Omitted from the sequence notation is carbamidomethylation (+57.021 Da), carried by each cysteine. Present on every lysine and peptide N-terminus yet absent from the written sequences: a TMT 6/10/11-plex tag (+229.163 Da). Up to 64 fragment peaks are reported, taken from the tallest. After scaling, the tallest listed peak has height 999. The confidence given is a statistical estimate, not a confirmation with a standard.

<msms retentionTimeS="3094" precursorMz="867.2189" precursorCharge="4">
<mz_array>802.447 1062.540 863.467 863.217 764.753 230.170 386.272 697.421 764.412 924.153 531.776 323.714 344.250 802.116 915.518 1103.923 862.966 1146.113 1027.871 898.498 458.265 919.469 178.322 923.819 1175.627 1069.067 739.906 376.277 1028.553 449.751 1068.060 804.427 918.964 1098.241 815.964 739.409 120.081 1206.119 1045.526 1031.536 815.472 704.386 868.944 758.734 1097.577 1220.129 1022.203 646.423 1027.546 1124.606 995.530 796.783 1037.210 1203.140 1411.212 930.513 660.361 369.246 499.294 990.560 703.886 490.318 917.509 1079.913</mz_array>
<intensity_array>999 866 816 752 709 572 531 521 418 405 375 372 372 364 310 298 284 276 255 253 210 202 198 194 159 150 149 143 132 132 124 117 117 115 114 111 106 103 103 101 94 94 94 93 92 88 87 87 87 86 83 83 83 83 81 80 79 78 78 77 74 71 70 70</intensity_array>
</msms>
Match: RPVDSYDIPKTEEASSGFLPGDRNK
Confidence: 99%
Precursor error: -1.3 ppm; Cleavages seen: 14 of 24; From protein: LIM domain only protein 7 (LMO7, Q8WWI1); Taxon: Homo sapiens; Precursor neutral mass: 3464.846 Da
Peak identities: y1 (376.277); y2 (490.318); y3 (646.423); y3^2+ (323.714); y6 (915.518); y6^2+ (458.265); y10^2+ (660.361); y11^2+ (703.886); y12^2+ (739.409); y15^2+ (918.964); y18^3+ (802.116); y21^3+ (923.819); y24^3+ (1027.546); b1 (386.272); b4 (697.421); b7 (1062.540); b7^2+ (531.776); b8 (1175.627); b10^2+ (815.472); b12^2+ (930.513); b17^2+ (1146.113); b17^3+ (764.412); y6-NH3 (898.498); y6-NH3^2+ (449.751); b7-NH3 (1045.526); parent-NH3^4+ (862.966); Imm-F (120.081); tag ion (230.170); y11^2+ isotope (704.386); y12^2+ isotope (739.906); b17^3+ isotope (764.753); y18^3+ isotope (802.447); parent-NH3^4+ isotope (863.217); parent-NH3^4+ 2nd isotope (863.467); y15^2+ isotope (919.469); y21^3+ isotope (924.153)

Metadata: The sample was obtained from Homo sapiens. Sample conditions: material: cultured cells. Enzyme used for proteolysis: trypsin. Recorded with HCD fragmentation (instrument: Orbitrap Fusion Lumos).